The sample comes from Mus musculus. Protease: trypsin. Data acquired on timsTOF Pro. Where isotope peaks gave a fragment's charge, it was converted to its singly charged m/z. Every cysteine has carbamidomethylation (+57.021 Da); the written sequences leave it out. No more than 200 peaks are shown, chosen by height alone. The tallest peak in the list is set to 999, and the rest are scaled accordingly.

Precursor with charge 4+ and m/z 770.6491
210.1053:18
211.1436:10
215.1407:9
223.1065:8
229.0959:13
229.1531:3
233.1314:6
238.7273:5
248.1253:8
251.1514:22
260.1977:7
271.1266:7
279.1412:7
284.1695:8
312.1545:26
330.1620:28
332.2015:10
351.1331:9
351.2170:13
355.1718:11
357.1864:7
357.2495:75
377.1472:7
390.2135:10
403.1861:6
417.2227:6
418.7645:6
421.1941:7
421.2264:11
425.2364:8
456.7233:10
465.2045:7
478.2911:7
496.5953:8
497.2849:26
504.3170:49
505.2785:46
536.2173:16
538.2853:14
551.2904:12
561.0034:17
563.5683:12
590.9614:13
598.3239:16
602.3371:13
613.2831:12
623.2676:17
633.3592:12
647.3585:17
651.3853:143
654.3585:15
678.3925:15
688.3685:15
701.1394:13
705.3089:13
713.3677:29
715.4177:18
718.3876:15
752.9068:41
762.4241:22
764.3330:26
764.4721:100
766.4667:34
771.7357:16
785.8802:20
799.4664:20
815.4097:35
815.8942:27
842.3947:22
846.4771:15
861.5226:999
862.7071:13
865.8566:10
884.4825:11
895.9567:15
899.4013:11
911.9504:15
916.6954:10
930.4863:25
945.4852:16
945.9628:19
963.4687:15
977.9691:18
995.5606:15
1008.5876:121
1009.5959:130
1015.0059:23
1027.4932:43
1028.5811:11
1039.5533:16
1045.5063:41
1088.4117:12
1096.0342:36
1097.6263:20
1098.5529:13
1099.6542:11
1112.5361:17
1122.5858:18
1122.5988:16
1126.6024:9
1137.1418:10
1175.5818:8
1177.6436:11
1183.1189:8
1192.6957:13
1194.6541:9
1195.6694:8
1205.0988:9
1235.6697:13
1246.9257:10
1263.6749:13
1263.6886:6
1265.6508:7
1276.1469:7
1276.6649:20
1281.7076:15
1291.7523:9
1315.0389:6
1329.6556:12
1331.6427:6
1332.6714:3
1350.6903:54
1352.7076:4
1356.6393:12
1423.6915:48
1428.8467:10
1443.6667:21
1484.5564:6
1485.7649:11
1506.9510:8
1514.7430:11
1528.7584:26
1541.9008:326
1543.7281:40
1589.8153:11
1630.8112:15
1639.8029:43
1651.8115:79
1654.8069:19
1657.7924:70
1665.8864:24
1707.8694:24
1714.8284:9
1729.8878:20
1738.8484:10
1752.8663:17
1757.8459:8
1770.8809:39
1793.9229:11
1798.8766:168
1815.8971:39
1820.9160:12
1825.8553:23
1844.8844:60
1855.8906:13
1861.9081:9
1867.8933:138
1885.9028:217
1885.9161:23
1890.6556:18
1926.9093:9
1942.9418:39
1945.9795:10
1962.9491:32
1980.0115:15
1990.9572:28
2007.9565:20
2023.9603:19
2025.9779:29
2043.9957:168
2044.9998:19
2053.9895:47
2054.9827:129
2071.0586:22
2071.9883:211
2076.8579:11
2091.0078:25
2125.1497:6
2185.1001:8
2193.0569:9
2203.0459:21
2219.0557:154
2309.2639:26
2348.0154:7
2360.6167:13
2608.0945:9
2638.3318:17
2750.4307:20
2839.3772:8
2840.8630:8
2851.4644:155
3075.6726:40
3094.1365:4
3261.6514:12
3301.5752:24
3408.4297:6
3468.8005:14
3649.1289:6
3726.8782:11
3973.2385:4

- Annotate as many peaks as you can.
  y2 at 260.1977, y3 at 357.2495, y4 at 504.3170, y5 at 651.3853, y6 at 764.4721, y7 at 861.5226, y8 at 1008.5876, y10 at 1281.7076, y14 at 1729.8878, y23 at 2750.4307, y24 at 2851.4644, b3 at 330.1620, b7 at 799.4664, b10 at 1126.6024, b11 at 1263.6749, b12 at 1350.6903, b15 at 1651.8115, b16 at 1798.8766, b17 at 1885.9161, b18 at 2071.9883, b19 at 2219.0557, y9-NH3 at 1177.6436, y10-H2O at 1263.6886, y14-CH4SO at 1665.8864, b3-H2O at 312.1545, b4-H2O at 425.2364, b17-H2O at 1867.8933, b18-H2O at 2053.9895, b18-H2O(2+) at 1027.4932, a11 at 1235.6697, a16 at 1770.8809, a18 at 2043.9957, int. PI at 211.1436, int. IT at 215.1407, int. FPIF at 505.2785, int. PGM[Oxidation]FS at 536.2173, int. PIFFP at 602.3371, int. PIFFPI at 715.4177, y8 iso1 at 1009.5959, a18 iso1 at 2044.9998

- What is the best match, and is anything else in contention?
  DITLSIRPETHSPGM[Oxidation]FSWFPIFFPIK (almost certain, 98%)

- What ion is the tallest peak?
  The signal at m/z 861.5226 is annotated y7: the last 7 residues (PIFFPIK), charge 1+.